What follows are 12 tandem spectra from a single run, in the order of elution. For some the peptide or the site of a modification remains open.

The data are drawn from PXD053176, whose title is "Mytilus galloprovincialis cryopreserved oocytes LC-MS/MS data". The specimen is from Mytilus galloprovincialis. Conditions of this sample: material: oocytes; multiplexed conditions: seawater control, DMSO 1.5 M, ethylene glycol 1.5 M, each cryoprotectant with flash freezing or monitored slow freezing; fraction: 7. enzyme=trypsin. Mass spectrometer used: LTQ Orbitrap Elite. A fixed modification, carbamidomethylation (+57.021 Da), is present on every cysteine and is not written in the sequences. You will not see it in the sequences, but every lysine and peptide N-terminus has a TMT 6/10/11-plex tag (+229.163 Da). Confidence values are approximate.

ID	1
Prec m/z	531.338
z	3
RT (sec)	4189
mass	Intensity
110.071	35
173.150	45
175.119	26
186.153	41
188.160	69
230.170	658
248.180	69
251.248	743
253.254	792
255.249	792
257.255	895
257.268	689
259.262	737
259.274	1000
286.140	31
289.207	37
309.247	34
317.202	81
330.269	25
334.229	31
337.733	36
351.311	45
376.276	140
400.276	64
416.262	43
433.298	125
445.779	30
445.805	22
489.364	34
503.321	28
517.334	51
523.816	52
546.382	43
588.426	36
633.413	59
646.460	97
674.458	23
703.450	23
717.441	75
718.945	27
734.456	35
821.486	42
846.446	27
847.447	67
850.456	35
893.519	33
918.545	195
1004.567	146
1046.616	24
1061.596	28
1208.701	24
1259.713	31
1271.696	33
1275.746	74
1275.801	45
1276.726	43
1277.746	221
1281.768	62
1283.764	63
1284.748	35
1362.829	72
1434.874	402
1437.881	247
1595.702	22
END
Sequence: SKPSTSLGK
Probability correct: 0.90
Labelled peaks: 230.170 is intact tag, 289.207 is a1, 317.202 is b1, 337.733 is b2^2, 376.276 is y1, 433.298 is y2, 523.816 is b6^2, 546.382 is y3, 633.413 is y4, 646.460 is a2, 674.458 is b2, 734.456 is y5, 821.486 is y6, 918.545 is y7, 1046.616 is b6, 1275.801 is y8

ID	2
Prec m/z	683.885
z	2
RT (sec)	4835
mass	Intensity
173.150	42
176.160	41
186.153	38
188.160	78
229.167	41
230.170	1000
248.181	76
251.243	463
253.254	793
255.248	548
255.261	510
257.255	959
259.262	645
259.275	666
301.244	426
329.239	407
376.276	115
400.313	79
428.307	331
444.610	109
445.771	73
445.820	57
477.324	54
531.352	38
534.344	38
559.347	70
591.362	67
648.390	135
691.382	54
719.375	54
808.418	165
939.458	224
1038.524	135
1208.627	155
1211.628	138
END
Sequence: VVMCGGGTK
Probability correct: 0.90
Labelled peaks: 230.170 is intact tag, 301.244 is a1, 329.239 is b1, 376.276 is y1, 400.313 is a2, 428.307 is b2, 477.324 is y2, 531.352 is a3, 534.344 is y3, 559.347 is b3, 591.362 is y4, 648.390 is y5, 691.382 is a4, 719.375 is b4, 808.418 is y6, 939.458 is y7, 1038.524 is y8

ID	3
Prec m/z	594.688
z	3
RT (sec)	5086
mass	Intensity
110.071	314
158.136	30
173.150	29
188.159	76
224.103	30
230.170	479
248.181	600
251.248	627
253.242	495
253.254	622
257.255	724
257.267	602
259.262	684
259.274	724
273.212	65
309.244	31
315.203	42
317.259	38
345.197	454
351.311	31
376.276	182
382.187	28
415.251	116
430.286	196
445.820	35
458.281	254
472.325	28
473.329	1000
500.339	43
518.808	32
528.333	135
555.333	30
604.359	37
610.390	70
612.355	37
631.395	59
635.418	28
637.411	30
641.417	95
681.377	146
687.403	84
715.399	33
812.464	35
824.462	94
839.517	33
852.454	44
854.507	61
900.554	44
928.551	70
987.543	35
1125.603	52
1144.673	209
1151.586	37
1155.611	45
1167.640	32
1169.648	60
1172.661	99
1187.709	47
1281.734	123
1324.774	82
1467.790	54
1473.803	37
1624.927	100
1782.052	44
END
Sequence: GQILPTHSLNNK picked at isotope +2
Probability correct: 0.35
Labelled peaks: 110.071 is imm. H, 230.170 is intact tag, 376.276 is y1, 415.251 is b2, 500.339 is a3, 528.333 is b3, 604.359 is y3, 641.417 is b4, 839.517 is b6

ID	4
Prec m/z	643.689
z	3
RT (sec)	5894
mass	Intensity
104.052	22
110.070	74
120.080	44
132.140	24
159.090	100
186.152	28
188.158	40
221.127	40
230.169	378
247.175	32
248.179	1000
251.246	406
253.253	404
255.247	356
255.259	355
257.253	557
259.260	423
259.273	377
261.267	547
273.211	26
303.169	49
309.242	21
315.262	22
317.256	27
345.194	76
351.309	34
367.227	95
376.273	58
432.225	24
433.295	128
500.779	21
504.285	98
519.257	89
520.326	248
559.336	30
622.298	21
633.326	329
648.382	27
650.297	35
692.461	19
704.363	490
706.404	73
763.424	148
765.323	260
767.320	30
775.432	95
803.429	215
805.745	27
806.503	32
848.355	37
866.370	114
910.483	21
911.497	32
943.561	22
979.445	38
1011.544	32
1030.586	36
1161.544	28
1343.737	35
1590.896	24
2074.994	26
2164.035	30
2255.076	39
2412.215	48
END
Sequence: HHEAVITFGWSGK picked at isotope +2
Probability correct: 0.99
Labelled peaks: 110.070 is imm. H, 120.080 is imm. F, 159.090 is imm. W, 230.169 is intact tag, 345.194 is y4-NH3^2, 367.227 is b1, 376.273 is y1, 433.295 is y2, 504.285 is b2, 520.326 is y3, 633.326 is b3, 704.363 is b4, 706.404 is y4, 763.424 is y5, 775.432 is a5, 803.429 is b5, 1011.544 is y7

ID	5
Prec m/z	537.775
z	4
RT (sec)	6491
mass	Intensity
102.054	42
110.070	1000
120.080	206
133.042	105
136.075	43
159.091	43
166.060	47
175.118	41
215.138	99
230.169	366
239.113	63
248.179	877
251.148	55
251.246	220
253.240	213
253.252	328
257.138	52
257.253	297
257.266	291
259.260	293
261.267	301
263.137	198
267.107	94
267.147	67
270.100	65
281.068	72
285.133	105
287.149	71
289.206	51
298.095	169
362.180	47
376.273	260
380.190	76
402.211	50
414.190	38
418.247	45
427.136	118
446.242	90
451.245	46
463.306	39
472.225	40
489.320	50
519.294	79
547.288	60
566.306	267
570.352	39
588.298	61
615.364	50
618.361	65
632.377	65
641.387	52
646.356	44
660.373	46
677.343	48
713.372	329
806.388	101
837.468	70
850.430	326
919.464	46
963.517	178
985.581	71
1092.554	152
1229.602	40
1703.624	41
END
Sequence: IESTVCHEIHFFRPF
Probability correct: 0.99
Labelled peaks: 102.054 is imm. E, 110.070 is imm. H, 120.080 is imm. F, 133.042 is imm. C(cam), 230.169 is intact tag, 263.137 is y2, 362.180 is int(HEI-H2O), 380.190 is int(HEI), 402.211 is y3-NH3, 427.136 is int(CHE), 451.245 is int(FFR), 566.306 is y4, 588.298 is int(HFFR), 632.377 is a4, 660.373 is b4, 713.372 is y5, 850.430 is y6, 919.464 is b6, 963.517 is y7, 1092.554 is y8

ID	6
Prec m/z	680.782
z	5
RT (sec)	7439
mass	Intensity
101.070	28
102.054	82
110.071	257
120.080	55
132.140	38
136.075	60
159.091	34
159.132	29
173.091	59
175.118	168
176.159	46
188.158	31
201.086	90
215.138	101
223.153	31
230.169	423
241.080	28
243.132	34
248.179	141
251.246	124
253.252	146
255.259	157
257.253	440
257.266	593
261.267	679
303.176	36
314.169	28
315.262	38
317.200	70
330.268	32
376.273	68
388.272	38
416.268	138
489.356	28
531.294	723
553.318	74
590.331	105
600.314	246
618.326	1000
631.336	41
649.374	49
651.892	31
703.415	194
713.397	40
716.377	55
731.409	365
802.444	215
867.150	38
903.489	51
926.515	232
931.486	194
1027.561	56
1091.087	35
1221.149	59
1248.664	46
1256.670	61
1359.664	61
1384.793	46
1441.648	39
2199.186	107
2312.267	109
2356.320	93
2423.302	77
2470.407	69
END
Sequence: SVDSLAEIEEQEKVKTPLYHIQR
Probability correct: 0.75
Labelled peaks: 101.070 is imm. Q, 102.054 is imm. E, 110.071 is imm. H, 136.075 is imm. Y, 173.091 is int(AE-CO), 175.118 is y1, 201.086 is int(AE), 215.138 is int(EI-CO), 230.169 is intact tag, 243.132 is int(EI), 303.176 is y2, 314.169 is int(LAE), 317.200 is b1, 388.272 is a2, 416.268 is b2, 531.294 is b3, 553.318 is y4, 590.331 is a4, 600.314 is b4-H2O, 618.326 is b4, 703.415 is a5, 713.397 is b5-H2O, 716.377 is y5, 731.409 is b5, 802.444 is b6, 903.489 is a7, 926.515 is y7, 931.486 is b7, 1027.561 is y8, 2356.320 is y15

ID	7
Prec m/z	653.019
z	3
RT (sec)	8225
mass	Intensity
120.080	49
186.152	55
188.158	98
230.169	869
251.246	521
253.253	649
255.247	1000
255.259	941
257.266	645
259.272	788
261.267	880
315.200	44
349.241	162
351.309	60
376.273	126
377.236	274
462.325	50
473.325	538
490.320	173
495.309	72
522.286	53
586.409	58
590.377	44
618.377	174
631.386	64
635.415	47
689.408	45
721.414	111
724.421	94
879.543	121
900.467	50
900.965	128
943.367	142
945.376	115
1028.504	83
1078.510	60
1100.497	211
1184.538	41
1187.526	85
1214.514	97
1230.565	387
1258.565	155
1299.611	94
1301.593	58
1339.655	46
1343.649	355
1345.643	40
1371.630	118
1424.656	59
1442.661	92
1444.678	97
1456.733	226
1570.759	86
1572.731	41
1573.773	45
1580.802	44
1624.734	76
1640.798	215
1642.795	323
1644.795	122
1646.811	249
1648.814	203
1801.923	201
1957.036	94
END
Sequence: FLQAGCGDGTIIPK plus a sodium ion in place of a proton (+21.982 Da), site not determined
Probability correct: 0.90
Labelled peaks: 120.080 is imm. F, 230.169 is intact tag, 349.241 is a1, 376.273 is y1, 377.236 is b1, 462.325 is a2, 473.325 is y2, 490.320 is b2, 586.409 is y3, 590.377 is a3, 618.377 is b3, 689.408 is b4, 1100.497 is b8, 1230.565 is a10, 1258.565 is b10, 1957.036 is precursor

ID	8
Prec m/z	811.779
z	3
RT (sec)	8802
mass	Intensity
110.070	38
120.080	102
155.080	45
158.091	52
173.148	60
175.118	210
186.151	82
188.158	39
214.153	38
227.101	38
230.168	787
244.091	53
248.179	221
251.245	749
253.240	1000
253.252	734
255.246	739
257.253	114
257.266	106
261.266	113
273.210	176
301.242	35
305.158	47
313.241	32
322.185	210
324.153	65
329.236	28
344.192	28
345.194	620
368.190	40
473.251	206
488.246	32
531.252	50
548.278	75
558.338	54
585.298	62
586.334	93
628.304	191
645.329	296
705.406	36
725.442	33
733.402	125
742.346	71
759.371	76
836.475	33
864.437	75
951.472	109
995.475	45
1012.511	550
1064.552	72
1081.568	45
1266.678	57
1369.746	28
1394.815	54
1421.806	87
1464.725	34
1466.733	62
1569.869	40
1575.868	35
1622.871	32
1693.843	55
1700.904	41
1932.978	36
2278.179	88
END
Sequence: N[Deamidated]QIFMSLKPGVNPPEFR
Probability correct: 0.99
Labelled peaks: 120.080 is imm. F, 158.091 is y1-NH3, 175.118 is y1, 230.168 is intact tag, 305.158 is y2-NH3, 322.185 is y2, 324.153 is int(PPE), 345.194 is b1, 368.190 is int(PGVN), 473.251 is b2, 531.252 is y4-NH3, 548.278 is y4, 558.338 is a3, 586.334 is b3, 628.304 is y5-NH3, 645.329 is y5, 705.406 is a4, 733.402 is b4, 742.346 is y6-NH3, 759.371 is y6, 864.437 is b5, 951.472 is b6, 1012.511 is y9, 1064.552 is b7, 1421.806 is b8, 1569.869 is y12, 1575.868 is b10, 1700.904 is y13

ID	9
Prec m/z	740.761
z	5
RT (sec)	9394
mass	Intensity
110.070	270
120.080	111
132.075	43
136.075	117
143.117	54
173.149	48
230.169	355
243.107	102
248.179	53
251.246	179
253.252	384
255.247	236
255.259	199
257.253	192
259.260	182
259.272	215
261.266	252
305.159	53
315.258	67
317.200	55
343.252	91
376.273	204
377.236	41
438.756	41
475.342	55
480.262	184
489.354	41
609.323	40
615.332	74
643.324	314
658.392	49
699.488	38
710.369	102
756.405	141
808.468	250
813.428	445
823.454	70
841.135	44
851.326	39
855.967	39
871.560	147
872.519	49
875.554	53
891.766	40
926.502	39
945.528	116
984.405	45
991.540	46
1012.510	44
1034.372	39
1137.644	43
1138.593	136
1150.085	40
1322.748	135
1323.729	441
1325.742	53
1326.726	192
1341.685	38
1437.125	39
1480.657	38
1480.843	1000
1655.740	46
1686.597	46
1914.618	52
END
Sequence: SYYLGINQFADLEHWEYMQHHGFQ[Deamidated]VK
Probability correct: 0.85
Labelled peaks: 110.070 is imm. H, 120.080 is imm. F, 136.075 is imm. Y, 230.169 is intact tag, 317.200 is b1, 376.273 is y1, 475.342 is y2, 480.262 is b2, 615.332 is a3, 643.324 is b3, 756.405 is b4, 808.468 is y5, 813.428 is b5, 945.528 is y6, 1341.685 is y9

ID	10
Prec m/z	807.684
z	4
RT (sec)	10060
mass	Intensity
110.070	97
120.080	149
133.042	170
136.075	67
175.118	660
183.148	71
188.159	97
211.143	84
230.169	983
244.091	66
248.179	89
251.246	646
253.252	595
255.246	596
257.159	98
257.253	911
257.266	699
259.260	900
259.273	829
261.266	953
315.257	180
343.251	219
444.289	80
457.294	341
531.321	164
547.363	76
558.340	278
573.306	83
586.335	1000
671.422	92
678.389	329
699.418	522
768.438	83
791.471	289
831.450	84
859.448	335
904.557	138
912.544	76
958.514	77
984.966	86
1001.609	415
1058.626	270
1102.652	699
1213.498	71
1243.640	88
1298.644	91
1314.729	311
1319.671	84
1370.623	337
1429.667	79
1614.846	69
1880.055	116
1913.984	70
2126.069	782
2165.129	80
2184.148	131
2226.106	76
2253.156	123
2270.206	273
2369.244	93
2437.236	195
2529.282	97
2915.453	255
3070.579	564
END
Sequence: LNEICVSTSDSVKPDTPLLFSGLVR, carrying a sodium ion in place of a proton (+21.982 Da) at an undetermined site
Probability correct: 0.90
Labelled peaks: 120.080 is imm. F, 133.042 is imm. C(cam), 175.118 is y1, 183.148 is int(PL-CO), 211.143 is int(PL), 230.169 is intact tag, 244.091 is int(NE), 257.159 is y2-NH3, 315.257 is a1, 343.251 is b1, 444.289 is y4, 457.294 is b2, 531.321 is y5, 558.340 is a3, 586.335 is b3, 671.422 is a4, 678.389 is y6, 699.418 is b4, 791.471 is y7, 831.450 is a5, 859.448 is b5, 904.557 is y8, 958.514 is b6, 1001.609 is y9, 1102.652 is y10, 1314.729 is y12, 1370.623 is b10, 1913.984 is b13, 2126.069 is b15, 2253.156 is y19-NH3, 2270.206 is y19, 2437.236 is b18, 2529.282 is y21

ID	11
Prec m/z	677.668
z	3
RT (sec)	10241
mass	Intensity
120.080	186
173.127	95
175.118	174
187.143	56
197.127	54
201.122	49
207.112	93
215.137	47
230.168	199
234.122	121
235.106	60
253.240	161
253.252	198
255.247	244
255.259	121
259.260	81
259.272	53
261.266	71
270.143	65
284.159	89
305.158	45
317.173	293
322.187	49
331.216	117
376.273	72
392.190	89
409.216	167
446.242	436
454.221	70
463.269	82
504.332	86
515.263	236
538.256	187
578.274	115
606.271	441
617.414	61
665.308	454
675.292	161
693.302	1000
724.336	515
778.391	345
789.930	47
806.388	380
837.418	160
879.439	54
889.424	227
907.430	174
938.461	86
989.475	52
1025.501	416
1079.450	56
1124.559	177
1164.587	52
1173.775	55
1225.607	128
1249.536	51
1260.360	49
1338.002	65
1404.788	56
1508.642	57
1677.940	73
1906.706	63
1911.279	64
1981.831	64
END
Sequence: TDCSLTVSTLWESFR
Probability correct: 0.75
Labelled peaks: 120.080 is imm. F, 173.127 is int(SL-CO), 175.118 is y1, 187.143 is int(LT-CO), 197.127 is int(LT-H2O), 201.122 is int(SL), 207.112 is int(SF-CO), 215.137 is int(LT), 230.168 is intact tag, 235.106 is int(SF), 305.158 is y2-NH3, 322.187 is y2, 331.216 is b1, 392.190 is y3-NH3, 409.216 is y3, 446.242 is b2, 538.256 is y4, 578.274 is a3, 606.271 is b3, 665.308 is a4, 675.292 is b4-H2O, 693.302 is b4, 724.336 is y5, 778.391 is a5, 806.388 is b5, 837.418 is y6, 879.439 is a6, 889.424 is b6-H2O, 907.430 is b6, 938.461 is y7, 1025.501 is y8, 1124.559 is y9, 1225.607 is y10

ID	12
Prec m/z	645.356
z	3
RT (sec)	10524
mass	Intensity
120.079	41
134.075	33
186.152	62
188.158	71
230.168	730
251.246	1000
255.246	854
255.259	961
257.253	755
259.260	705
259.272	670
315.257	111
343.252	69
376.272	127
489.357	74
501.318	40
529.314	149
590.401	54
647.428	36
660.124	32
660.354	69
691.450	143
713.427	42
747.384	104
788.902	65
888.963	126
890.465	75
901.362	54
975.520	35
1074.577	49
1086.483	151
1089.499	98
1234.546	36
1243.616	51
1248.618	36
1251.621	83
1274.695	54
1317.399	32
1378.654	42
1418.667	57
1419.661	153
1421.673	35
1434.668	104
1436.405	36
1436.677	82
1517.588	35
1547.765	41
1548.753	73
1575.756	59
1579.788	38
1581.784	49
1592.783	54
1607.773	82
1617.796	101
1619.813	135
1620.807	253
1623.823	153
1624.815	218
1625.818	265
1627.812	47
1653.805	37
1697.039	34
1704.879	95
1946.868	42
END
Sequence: LGEMSIVFDTTLK plus a sodium ion in place of a proton (+21.982 Da), site not determined
Probability correct: 0.40
Labelled peaks: 120.079 is imm. F, 230.168 is intact tag, 315.257 is a1, 343.252 is b1, 376.272 is y1, 489.357 is y2, 501.318 is a3, 529.314 is b3, 590.401 is y3, 660.354 is b4, 691.450 is y4, 747.384 is b5, 975.520 is y6, 1074.577 is y7, 1243.616 is b9, 1274.695 is y9